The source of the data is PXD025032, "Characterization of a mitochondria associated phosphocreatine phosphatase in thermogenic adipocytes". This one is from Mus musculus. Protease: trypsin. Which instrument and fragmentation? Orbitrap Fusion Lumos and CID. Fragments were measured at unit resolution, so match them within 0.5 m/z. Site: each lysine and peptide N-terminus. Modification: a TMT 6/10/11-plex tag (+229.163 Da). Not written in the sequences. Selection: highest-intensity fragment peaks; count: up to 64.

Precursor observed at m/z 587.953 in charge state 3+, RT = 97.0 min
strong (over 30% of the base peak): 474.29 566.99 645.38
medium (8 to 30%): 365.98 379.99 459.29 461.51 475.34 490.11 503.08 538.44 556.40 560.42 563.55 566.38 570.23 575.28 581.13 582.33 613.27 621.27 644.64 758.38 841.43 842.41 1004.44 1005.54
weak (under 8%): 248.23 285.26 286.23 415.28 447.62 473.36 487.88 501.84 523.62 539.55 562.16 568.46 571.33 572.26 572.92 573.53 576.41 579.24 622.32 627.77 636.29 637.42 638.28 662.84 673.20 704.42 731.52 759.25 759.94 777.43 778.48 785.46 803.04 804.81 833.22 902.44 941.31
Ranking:
1. EDFHYGM[Oxidation]VVTYR (0.99)
Modifications: oxidation on M7; Chemical formula: C77[13C]4H117N18[15N]O23S; Intensity explained: 36%; Backbone bonds with an ion: 7 of 11; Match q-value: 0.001; Species: Mus musculus
What each peak is: 379.99 is b4(2+); 461.51 is b5(2+); 474.29 is b2; 475.34 is b2+i; 490.11 is b6(2+); 503.08 is y8(2+); 538.44 is y4; 539.55 is y4+i; 563.55 is b7(2+); 582.33 is prec-H2O(3+); 613.27 is b8(2+); 621.27 is b3; 637.42 is y5; 638.28 is y5+i; 644.64 is y10(2+); 758.38 is b4; 759.25 is b4+i; 841.43 is y7; 1004.44 is y8